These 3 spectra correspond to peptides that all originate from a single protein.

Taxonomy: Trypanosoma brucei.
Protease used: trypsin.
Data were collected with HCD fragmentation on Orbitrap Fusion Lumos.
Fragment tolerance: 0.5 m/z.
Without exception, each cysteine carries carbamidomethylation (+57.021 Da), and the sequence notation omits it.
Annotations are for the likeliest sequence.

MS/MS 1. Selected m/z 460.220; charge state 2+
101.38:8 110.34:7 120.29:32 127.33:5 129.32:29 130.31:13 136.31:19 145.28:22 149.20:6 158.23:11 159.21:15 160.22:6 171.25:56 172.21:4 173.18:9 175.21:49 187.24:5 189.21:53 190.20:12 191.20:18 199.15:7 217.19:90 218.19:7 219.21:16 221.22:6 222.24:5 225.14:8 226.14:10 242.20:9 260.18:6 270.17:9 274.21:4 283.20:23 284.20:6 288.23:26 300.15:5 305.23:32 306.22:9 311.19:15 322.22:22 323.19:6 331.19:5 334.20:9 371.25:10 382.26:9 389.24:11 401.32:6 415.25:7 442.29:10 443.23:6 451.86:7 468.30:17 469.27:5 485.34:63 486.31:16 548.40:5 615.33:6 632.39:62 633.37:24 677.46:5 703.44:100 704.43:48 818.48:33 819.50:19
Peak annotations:
y1: 175.21
y2: 322.22
y3: 485.34
y4: 632.39
y5: 703.44
y6: 818.48
b2: 217.19
b3: 288.23
y1-NH3: 158.23
y2-NH3: 305.23
y3-NH3: 468.30
y4-NH3: 615.33
b2-H2O: 199.15
b3-H2O: 270.17
a2: 189.21
a3: 260.18
immonium F: 120.29
y3-NH3 M+1: 469.27
y3 M+1: 486.31
y4 M+1: 633.37
y5 M+1: 704.43
y6 M+1: 819.50
Proposed sequence: TDAFYFR (almost certain, 99%)

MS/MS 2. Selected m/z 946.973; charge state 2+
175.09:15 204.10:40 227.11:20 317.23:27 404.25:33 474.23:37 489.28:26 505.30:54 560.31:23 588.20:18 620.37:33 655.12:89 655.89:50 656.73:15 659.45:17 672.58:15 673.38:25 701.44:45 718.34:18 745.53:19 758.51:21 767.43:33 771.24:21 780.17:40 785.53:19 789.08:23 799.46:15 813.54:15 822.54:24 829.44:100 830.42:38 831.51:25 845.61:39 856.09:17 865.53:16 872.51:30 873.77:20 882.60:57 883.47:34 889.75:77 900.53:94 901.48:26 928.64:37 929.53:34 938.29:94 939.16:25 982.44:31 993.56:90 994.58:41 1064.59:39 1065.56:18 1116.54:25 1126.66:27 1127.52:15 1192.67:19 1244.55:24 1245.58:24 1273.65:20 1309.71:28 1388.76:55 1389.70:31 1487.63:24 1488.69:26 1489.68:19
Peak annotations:
y2: 204.10
y3: 317.23
y4: 404.25
y5: 505.30
y6: 620.37
y7: 767.43
y9: 993.56
y10: 1064.59
y11: 1192.67
y16^2+: 889.75
b4: 474.23
b5: 588.20
b6: 701.44
b7: 829.44
b8: 900.53
b10: 1126.66
b11: 1273.65
b12: 1388.76
b13^2+: 745.53
b14^2+: 789.08
b15^2+: 845.61
a5: 560.31
a6: 673.38
p-H2O^2+: 938.29
b7 M+1: 830.42
b8 M+1: 901.48
y9 M+1: 994.58
y10 M+1: 1065.56
b10 M+1: 1127.52
b12 M+1: 1389.70
Proposed sequence: DRSDNLKAPEFDTSLGK (almost certain, 99%)

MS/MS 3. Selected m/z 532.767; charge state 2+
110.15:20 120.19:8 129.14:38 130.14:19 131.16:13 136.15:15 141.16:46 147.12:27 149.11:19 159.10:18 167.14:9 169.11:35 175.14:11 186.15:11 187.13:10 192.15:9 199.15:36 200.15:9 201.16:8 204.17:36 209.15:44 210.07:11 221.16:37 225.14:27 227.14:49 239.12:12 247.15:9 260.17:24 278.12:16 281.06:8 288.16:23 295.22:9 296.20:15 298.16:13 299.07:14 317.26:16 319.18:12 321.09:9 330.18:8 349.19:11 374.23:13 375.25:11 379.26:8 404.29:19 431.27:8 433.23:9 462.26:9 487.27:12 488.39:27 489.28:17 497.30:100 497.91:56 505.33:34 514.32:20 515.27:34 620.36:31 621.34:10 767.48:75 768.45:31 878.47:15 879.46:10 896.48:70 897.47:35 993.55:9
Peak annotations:
y1: 147.12
y2: 204.17
y3: 317.26
y4: 404.29
y5: 505.33
y6: 620.36
y7: 767.48
y8: 896.48
y9: 993.55
y9^2+: 497.30
b2: 169.11
b3: 298.16
b8^2+: 431.27
y1-H2O: 129.14
y2-H2O: 186.15
y5-H2O: 487.27
y8-H2O: 878.47
a2: 141.16
immonium F: 120.19
y6 M+1: 621.34
y7 M+1: 768.45
y8 M+1: 897.47
Proposed sequence: APEFDTSLGK (almost certain, 99%)

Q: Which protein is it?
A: Complex 1 LYR protein domain-containing protein (Tb10.61.1790, Q388C0).

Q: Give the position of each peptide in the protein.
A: DRSDNLKAPEFDTSLGK (102-118), APEFDTSLGK (109-118), TDAFYFR (478-484).

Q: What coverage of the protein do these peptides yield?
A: Out of 713 residues, 24; that is 3%.